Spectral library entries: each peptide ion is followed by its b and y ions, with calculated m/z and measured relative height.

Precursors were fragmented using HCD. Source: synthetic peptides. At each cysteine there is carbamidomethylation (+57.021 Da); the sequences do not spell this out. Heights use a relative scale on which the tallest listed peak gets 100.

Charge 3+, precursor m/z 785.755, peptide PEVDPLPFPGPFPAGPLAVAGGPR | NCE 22
227.103	1 "b2"
326.171	4 "b3"
329.193	2 "y3"
386.215	8 "y4"
419.251	20 "y9²⁺"
441.198	10 "b4"
447.761	8 "y10²⁺"
457.252	7 "y5"
531.806	75 "y12²⁺"
538.251	2 "b5"
556.320	9 "y6"
605.341	1 "y13²⁺"
627.357	7 "y7"
651.335	44 "b6"
653.867	14 "y14²⁺"
682.378	2 "y15²⁺"
730.904	100 "y16²⁺"
740.441	1 "y8"
748.388	4 "b7"
804.438	5 "y17²⁺"
837.494	20 "y9"
852.965	51 "y18²⁺"
894.516	14 "y10"
895.456	60 "b8"
958.033	2 "y20²⁺"
965.553	6 "y11"
992.509	2 "b9"
1015.547	2 "y21²⁺"
1049.530	10 "b10"
1062.605	30 "y12"
1065.081	2 "y22²⁺"
1209.674	1 "y13"
1293.651	24 "b12"
1306.727	2 "y14"
1363.748	1 "y15"
1460.801	1 "y16"
1461.741	3 "b14"
1518.763	4 "b15"

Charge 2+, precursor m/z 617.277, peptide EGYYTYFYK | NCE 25
147.113	13 "y1"
187.071	9 "b2"
310.176	25 "y2"
350.135	8 "b3"
361.181	1 "y5²⁺"
442.713	9 "y6²⁺"
457.245	25 "y3"
513.198	1 "b4"
524.245	7 "y7²⁺"
614.246	1 "b5"
620.308	55 "y4"
721.356	100 "y5"
777.309	1 "b6"
884.419	60 "y6"
924.377	1 "b7"
1047.482	12 "y7"
1104.504	7 "y8"

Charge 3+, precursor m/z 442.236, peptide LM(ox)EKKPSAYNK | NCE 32
147.113	56 "y1"
261.127	20 "b2"
261.156	34 "y2"
340.174	57 "y6²⁺"
424.219	23 "y3"
532.776	28 "b9²⁺"
532.790	28 "y9²⁺"
582.288	38 "y5"
606.308	77 "y10²⁺"
679.341	100 "y6"
807.436	28 "y7"

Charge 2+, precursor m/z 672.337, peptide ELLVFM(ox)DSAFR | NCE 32
175.119	9 "y1"
243.134	77 "b2"
322.187	3 "y2"
356.218	35 "b3"
371.663	1 "y6²⁺"
393.224	4 "y3"
445.197	22 "y7²⁺"
455.286	4 "b4"
480.257	20 "y4"
494.731	5 "y8²⁺"
551.273	2 "y9²⁺"
595.283	23 "y5"
742.319	33 "y6"
889.387	100 "y7"
988.456	47 "y8"
1022.486	2 "b9"
1101.540	17 "y9"

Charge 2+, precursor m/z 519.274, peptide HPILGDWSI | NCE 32
110.071	12 "immonium H"
132.102	100 "y1"
219.134	64 "y2"
235.119	40 "b2"
633.336	53 "b6"
819.415	28 "b7"
906.447	14 "b8"

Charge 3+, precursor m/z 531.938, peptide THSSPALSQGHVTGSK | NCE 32
147.113	25 "y1"
234.145	11 "y2"
239.114	100 "b2"
291.166	10 "y3"
314.674	7 "y6²⁺"
326.146	15 "b3"
391.196	4 "b8²⁺"
392.214	26 "y4"
407.214	8 "y8²⁺"
413.178	8 "b4"
450.730	19 "y9²⁺"
483.736	7 "b10²⁺"
491.282	16 "y5"
507.272	9 "y10²⁺"
552.265	9 "b11²⁺"
581.268	49 "b6"
591.317	72 "y12²⁺"
601.799	5 "b12²⁺"
628.341	9 "y6"
634.833	9 "y13²⁺"
678.349	25 "y14²⁺"
685.363	48 "y7"
694.352	16 "b7"
813.421	12 "y8"
900.453	55 "y9"
966.464	8 "b10"
1013.537	12 "y10"
1084.575	9 "y11"
1181.627	5 "y12"

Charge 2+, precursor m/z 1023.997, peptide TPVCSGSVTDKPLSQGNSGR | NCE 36
175.119	12 "y1"
199.108	19 "b2"
298.176	24 "b3"
433.215	13 "y4"
458.207	12 "b4"
490.237	14 "y5"
602.260	13 "b6"
618.295	16 "y6"
705.327	29 "y7"
875.413	24 "y17²⁺"
915.464	100 "y9"
1004.435	11 "b10"
1043.559	94 "y10"
1158.586	13 "y11"
1259.634	39 "y12"
1502.756	20 "y15"
1589.788	13 "y16"

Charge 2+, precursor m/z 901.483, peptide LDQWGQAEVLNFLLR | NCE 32
175.119	20 "y1"
229.118	18 "b2"
288.203	15 "y2"
357.177	47 "b3"
401.287	13 "y3"
548.355	10 "y4"
662.398	27 "y5"
775.482	31 "y6"
874.551	45 "y7"
1003.594	48 "y8"
1074.631	71 "y9"
1202.689	33 "y10"
1259.711	100 "y11"
1445.790	44 "y12"

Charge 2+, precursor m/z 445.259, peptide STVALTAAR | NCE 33
175.119	21 "y1"
189.087	21 "b2"
246.156	3 "y2"
266.166	1 "y5²⁺"
288.155	7 "b3"
317.193	9 "y3"
359.193	5 "b4"
418.241	39 "y4"
531.325	53 "y5"
602.362	100 "y6"
701.430	43 "y7"
802.478	1 "y8"